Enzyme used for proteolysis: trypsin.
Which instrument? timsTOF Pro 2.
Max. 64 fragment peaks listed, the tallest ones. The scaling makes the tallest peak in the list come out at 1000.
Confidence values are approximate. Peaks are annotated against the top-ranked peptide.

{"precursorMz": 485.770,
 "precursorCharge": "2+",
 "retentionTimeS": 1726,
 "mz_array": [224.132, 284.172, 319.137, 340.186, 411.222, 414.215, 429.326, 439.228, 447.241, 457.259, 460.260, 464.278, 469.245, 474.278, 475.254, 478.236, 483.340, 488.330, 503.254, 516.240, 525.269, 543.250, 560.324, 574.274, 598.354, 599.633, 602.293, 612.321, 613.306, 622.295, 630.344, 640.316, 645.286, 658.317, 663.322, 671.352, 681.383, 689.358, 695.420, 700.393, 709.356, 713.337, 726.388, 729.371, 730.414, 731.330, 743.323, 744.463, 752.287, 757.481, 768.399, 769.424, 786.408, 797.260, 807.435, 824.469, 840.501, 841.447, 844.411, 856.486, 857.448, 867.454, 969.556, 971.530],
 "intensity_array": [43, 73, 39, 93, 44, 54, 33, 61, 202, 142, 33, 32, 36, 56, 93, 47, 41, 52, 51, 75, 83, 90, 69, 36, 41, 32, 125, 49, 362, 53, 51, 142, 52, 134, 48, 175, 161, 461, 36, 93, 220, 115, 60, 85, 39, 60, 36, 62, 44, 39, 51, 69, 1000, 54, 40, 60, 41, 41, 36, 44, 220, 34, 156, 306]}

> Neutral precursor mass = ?
Neutral mass: 969.525 Da; formula: (m/z − 1.00728) × 2.

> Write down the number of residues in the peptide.
8 residues in total.

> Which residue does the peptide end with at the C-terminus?
Lysine, written K.

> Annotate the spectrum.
[(284.172, "y2"), (447.241, "y3"), (560.324, "y4"), (689.358, "y5"), (786.408, "y6"), (857.448, "y7"), (411.222, "b4"), (671.352, "y5-18"), (768.399, "y6-18"), (340.186, "internal PEL"), (414.215, "internal LYH"), (543.250, "internal ELYH")]

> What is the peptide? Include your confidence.
IAPELYHK [99%]